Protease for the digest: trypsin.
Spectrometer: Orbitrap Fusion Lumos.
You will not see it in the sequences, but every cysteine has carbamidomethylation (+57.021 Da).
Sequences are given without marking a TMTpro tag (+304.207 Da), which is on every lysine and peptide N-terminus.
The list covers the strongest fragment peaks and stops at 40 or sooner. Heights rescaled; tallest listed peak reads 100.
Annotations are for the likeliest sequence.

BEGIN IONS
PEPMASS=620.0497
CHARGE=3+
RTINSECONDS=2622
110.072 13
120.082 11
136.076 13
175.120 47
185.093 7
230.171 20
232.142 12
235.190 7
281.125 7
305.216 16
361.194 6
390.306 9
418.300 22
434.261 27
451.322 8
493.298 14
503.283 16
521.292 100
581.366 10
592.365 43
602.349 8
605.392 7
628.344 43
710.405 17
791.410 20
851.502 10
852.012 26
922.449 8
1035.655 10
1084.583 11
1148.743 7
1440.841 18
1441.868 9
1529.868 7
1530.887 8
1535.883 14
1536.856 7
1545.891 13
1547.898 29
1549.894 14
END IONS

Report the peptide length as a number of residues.
Residues: 10.

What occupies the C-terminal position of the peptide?
Arginine, written R.

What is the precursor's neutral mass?
1857.127 Da, found by subtracting 1.00728 from the m/z and multiplying the difference by 3.

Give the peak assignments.
| m/z | ion |
|---|---|
| 175.12 | y1 +R |
| 1035.66 | y6 |
| 1148.74 | y7 +L |
| 1440.84 | y9 +YE |
| 418.30 | b1 +I |
| 581.37 | b2 +Y |
| 710.41 | b3 +E |
| 390.31 | a1 |
| 136.08 | Y immonium |
| 305.22 | cleaved tag |

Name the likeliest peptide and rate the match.
* IYELTVLKDR, 0.99

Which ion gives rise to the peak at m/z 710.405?
Ion: b3. m/z: 710.405. Corresponds to the first 3 residues (IYE), charge 1+.

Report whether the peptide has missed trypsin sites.
The chain stayed uncut after K8, which makes 1.